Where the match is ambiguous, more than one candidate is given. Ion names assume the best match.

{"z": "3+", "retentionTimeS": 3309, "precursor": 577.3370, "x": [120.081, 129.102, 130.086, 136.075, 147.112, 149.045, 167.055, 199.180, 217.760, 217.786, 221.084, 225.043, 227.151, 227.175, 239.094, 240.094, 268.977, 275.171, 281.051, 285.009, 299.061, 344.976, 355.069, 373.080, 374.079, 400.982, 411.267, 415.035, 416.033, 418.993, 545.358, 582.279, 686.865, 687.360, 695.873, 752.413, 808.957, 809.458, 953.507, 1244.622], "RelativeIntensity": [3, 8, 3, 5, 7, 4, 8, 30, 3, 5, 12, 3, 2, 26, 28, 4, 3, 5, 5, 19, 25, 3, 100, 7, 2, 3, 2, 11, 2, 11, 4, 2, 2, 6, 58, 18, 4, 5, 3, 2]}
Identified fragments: y1 +K = 147.11, y3 +GA = 275.17, y13++ = 695.87, y14++ +I = 752.41, y15++ +L = 808.96, b2 +LL = 227.18, y1-H2O = 129.10, y1-NH3 = 130.09, y13-H2O++ = 686.87, y13-NH3++ = 687.36, a2 = 199.18, imm. Y = 136.08, y15++ 13C = 809.46
Peptide call: LLIPVRTIQNSGYGAK [0.90]
Modified residues: none | Monoisotopic mass: 1728.9887 Da | Precursor error: +0.3 ppm | Explained intensity: 39% | Backbone bonds with an ion: 5 of 15 | Protein's organism: Mus musculus | Order not fixed by the main ion series: P4-Y13, G14-A15

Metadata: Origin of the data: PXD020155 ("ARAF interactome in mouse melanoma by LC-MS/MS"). Sample source (organism): Mus musculus. Sample details: strain: NRAS-mutated mouse melanoma cells; material: cultured melanoma cells; medium: HAM F-12 with 10% fetal bovine serum; extract: anti-ARAF immunoprecipitation, on-bead tryptic digest. Enzyme: trypsin. Instrument: Q Exactive HF-X (fragmentation by HCD).